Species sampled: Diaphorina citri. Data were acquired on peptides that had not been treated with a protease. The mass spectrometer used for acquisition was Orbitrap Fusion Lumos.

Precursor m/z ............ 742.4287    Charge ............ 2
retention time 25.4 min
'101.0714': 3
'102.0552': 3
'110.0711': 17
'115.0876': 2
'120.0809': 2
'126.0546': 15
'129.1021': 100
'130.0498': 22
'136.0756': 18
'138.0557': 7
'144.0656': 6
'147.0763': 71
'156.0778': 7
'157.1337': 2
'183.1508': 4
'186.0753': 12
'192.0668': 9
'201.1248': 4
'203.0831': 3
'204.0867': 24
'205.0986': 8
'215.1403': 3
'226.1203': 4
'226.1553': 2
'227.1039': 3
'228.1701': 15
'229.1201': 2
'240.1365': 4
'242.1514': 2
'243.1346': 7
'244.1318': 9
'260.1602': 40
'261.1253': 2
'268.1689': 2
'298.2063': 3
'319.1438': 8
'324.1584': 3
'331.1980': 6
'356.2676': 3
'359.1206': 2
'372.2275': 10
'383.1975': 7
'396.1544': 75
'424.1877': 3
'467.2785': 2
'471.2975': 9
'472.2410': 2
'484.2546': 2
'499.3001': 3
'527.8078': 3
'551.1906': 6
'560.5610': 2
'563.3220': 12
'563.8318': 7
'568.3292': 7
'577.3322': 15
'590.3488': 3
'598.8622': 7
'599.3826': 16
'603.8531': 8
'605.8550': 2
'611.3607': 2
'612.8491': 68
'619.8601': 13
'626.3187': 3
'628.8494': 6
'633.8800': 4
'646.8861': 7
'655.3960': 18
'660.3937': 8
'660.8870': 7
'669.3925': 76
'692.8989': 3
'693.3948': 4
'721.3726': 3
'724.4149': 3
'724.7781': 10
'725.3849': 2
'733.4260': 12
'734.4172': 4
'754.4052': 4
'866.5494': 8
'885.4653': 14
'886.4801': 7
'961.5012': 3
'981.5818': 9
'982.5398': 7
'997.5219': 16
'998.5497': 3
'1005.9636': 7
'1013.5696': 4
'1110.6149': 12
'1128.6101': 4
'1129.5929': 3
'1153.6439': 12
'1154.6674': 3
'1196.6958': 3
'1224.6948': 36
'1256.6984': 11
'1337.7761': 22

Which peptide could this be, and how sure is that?
VKKDKPGLDTAALQ
Chance of being right: 0.99

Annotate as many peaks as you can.
147.0763 = y1 | 260.1602 = y2 | 331.1980 = y3 | 885.4653 = y9 | 1013.5696 = y10 | 1128.6101 = y11 | 1256.6984 = y12 | 628.8494 = y12^2+ | 692.8989 = y13^2+ | 228.1701 = b2 | 356.2676 = b3 | 471.2975 = b4 | 599.3826 = b5 | 866.5494 = b8 | 981.5818 = b9 | 1153.6439 = b11 | 577.3322 = b11^2+ | 1224.6948 = b12 | 612.8491 = b12^2+ | 1337.7761 = b13 | 669.3925 = b13^2+ | 130.0498 = y1-17 | 242.1514 = y2-18 | 243.1346 = y2-17 | 568.3292 = b11-18^2+ | 603.8531 = b12-18^2+ | 660.3937 = b13-18^2+ | 660.8870 = b13-17^2+ | 1196.6958 = a12 | 733.4260 = prec-18^2+ | 201.1248 = LD-28 internal | 226.1553 = KP internal | 229.1201 = LD internal | 101.0714 = imm. Q | 693.3948 = y13^2+ isotope